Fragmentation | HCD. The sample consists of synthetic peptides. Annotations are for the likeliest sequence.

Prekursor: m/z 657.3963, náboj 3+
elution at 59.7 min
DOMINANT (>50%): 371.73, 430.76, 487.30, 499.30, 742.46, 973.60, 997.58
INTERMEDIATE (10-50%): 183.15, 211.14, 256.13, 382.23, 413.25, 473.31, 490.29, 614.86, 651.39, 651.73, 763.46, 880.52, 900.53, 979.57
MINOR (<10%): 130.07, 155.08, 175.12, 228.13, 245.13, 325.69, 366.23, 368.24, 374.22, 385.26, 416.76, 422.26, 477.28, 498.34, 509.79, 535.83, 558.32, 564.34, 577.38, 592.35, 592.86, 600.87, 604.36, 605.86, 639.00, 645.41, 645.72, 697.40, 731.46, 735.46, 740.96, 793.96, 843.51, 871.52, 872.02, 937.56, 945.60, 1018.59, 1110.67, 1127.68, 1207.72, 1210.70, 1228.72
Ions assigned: 155.08 is internal-PG | 175.12 is y1 | 183.15 is a2 | 211.14 is b2 | 245.13 is internal-PF | 256.13 is internal-PGT | 371.73 is y6^2 | 382.23 is b6^2 | 385.26 is y3 | 413.25 is y7-H2O^2 | 422.26 is y7^2 | 430.76 is b7^2 | 487.30 is b8^2 | 490.29 is y9-H2O^2 | 498.34 is y4 | 499.30 is y9^2 | 535.83 is b9^2 | 564.34 is b10^2 | 577.38 is b5 | 604.36 is y11^2 | 605.86 is b11-H2O^2 | 614.86 is b11^2 | 645.41 is y5 | 651.39 is p-H2O^3 | 651.73 is p-NH3^3 | 697.40 is y12^2 | 742.46 is y6 | 763.46 is b6 | 843.51 is y7 | 871.52 is y15-H2O^2 | 872.02 is y15-H2O^2 isotope | 880.52 is y15^2 | 900.53 is y8 | 945.60 is a8 | 973.60 is b8 | 979.57 is y9-H2O | 997.58 is y9 | 1110.67 is y10 | 1127.68 is b10 | 1207.72 is y11 | 1210.70 is b11-H2O | 1228.72 is b11
First choice: PLPRLWPLPGTPFLPIR
Estimated confidence: 0.99
Modifications: none; Calculated monoisotopic mass: 1969.1666 Da; Explained intensity: 91%; Bonds covered: 12 of 16; Neutral mass: 1969.167 Da